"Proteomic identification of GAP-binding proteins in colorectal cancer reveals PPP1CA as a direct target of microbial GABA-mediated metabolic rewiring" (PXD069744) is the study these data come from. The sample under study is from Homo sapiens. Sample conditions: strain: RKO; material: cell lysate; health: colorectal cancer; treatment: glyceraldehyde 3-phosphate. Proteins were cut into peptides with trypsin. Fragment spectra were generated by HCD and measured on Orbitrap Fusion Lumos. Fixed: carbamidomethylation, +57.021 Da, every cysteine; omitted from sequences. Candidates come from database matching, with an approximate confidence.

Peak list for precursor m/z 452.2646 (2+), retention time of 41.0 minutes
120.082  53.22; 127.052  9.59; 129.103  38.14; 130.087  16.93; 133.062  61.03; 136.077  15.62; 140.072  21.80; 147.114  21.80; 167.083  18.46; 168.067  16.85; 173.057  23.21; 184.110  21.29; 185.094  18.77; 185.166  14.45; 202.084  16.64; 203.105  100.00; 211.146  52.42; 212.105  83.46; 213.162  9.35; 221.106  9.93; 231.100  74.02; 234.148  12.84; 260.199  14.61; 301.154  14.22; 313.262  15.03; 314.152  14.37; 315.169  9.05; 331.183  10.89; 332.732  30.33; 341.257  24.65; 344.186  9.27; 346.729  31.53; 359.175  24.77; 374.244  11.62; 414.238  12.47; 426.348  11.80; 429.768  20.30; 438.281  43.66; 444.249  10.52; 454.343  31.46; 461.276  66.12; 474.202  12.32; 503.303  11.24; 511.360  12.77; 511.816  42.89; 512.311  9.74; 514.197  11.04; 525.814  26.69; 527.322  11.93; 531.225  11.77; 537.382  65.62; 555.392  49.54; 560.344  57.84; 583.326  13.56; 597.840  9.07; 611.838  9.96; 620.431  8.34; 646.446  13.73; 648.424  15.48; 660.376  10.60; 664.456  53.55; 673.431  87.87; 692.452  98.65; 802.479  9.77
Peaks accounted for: 129.103 y1-H2O; 130.087 y1-NH3; 147.114 y1; 203.105 a2; 231.100 b2; 260.199 y2; 301.154 int. VSN; 315.169 int. SNL; 344.186 b3; 374.244 y3; 414.238 int. LVSN; 444.249 y4-NH3; 461.276 y4; 560.344 y5; 673.431 y6; 802.479 y7
Rank 1: TQ(+0.98)LVSNLK
Match confidence: 0.99
Alternatives: nothing close
PTMs: deamidation on Q2 | Chemical formula: C39H70N10O14 | Calculated monoisotopic mass: 902.5073 Da | Intensity explained: 31% | Bond coverage: 7 of 7 | Taxon: Homo sapiens | Observed mass: 902.515 Da | Order not fixed by the main ion series: none